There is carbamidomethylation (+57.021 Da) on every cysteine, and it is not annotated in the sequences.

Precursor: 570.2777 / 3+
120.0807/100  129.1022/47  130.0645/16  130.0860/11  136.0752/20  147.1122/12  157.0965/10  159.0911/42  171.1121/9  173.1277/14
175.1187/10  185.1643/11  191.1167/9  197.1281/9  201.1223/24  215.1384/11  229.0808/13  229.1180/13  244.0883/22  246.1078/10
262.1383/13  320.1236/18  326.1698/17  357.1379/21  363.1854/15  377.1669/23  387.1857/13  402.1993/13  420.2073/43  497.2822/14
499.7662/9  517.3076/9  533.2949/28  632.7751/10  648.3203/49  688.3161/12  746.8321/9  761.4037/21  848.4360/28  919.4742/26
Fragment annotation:
m/z 147.1122: y1
m/z 262.1383: y2
m/z 363.1854: y3
m/z 420.2073: y4
m/z 533.2949: y5
m/z 648.3203: y6
m/z 761.4037: y7
m/z 848.4360: y8
m/z 919.4742: y9
m/z 157.0965: b2
m/z 130.0860: y1-NH3
m/z 402.1993: y4-H2O
m/z 129.1022: a2
m/z 171.1121: internal LG
m/z 173.1277: internal SL-CO
m/z 201.1223: internal SL
m/z 229.1180: internal LD
m/z 387.1857: internal ASLD
m/z 159.0911: W immonium
Shortlist:
#1 VGWSTMQASLDLGTDK	secure
PTMs: none
Cleavages seen: 10 of 15
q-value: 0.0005
From protein: ATP-dependent RNA helicase DDX1 (Ddx1, Q641Y8)
Location: 147-162
Organism: Rattus norvegicus
Measured neutral mass: 1707.811 Da

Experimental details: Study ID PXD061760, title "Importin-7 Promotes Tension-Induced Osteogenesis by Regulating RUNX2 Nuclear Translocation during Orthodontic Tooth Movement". This sample is of Rattus norvegicus origin. BMSCs after 24 h cyclic tensile strain lysed in IP buffer; immunoprecipitation with anti-IPO7 or IgG on Protein A/G magnetic beads; LC-MS/MS on Q Exactive with HCD fragmentation. Sample details: material: bone marrow mesenchymal stem cells (lysate); pull-down: anti-IPO7 antibody; extract: immunoprecipitate. Cleavage enzyme: trypsin. The mass spectrometer used for acquisition was Q Exactive. Where isotope peaks gave a fragment's charge, it was converted to its singly charged m/z.